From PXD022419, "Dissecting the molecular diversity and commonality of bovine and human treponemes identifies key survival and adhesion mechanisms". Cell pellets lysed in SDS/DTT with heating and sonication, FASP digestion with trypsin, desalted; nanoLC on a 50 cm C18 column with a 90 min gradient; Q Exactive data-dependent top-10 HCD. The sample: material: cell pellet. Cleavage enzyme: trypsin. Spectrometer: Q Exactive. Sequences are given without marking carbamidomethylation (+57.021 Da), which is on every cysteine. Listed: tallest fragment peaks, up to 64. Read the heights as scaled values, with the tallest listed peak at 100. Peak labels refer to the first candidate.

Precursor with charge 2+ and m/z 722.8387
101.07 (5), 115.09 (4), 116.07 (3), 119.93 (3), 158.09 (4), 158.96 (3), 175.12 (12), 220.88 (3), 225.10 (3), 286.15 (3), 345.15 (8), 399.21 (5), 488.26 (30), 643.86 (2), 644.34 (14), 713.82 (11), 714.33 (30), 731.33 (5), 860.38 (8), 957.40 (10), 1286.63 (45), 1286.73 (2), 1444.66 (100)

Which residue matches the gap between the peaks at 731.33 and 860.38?
A gap of 129.05 fits glutamate (E), residue mass 129.04.

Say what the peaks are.
a1+ at 101.07 | y1-NH3+ at 158.09 | y1+ at 175.12 | b2-H2O+ at 225.10 | y2-NH3+ at 286.15 | b3+ at 399.21 | y4+ at 488.26 | precursor-H2O++ at 713.82 | b5+ at 714.33 | y6+ at 731.33 | y7+ at 860.38 | b7+ at 957.40 | precursor+ at 1444.66

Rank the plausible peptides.
  QNRWEQDGQQR (prob. 0.99)

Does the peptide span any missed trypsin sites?
After R3; 1 in total.

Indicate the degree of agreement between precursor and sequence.
The calculated m/z equals 722.8374; accordingly, the error equals +1.7 ppm.

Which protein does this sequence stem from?
Single-stranded DNA-binding protein (ssb, A0A0B7GTN6, Treponema phagedenis), residues 82 to 92.

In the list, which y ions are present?
y1, y4, y6 and y7.